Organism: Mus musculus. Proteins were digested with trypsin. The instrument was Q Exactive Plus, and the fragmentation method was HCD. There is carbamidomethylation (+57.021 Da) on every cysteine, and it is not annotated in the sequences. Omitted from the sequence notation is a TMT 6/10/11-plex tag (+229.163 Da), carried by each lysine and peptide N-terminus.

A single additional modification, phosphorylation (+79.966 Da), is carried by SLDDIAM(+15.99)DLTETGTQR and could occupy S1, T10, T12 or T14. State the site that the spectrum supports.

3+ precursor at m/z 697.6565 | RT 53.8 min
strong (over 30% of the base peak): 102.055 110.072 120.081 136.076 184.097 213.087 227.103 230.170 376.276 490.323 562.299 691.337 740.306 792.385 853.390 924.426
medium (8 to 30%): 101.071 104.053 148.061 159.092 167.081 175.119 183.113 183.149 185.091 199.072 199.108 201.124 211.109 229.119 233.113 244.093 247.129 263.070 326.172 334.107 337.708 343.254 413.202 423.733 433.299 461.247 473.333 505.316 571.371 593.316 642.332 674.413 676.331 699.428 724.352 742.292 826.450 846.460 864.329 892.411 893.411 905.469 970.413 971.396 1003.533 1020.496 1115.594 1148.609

Modified at S1: S(+79.97)LDDIAM(+15.99)DLTETGTQR. It is S1, and not T10, that fits b4 at 740.306, y7 at 792.385 and b5 at 853.390. The observation of b4 at 740.306, y7 at 792.385 and b5 at 853.390 is consistent with S1 and inconsistent with T12. ion(s): b4 at 740.306, y7 at 792.385 and b5 at 853.390 | fits: S1 | does not fit: T14.

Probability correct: 0.95
Labelled peaks: 175.119: y1, 461.247: y4, 562.299: y5, 691.337: y6, 792.385: y7, 905.469: y8, 1020.496: y9, 676.331: y12 2+, 740.306: b4, 853.390: b5, 924.426: b6, 642.332: b4-H3PO4, 826.450: b6-H3PO4, 334.107: int. AM(+15.99)D, 101.071: Imm-Q, 102.055: Imm-E, 104.053: Imm-M, 230.170: tag ion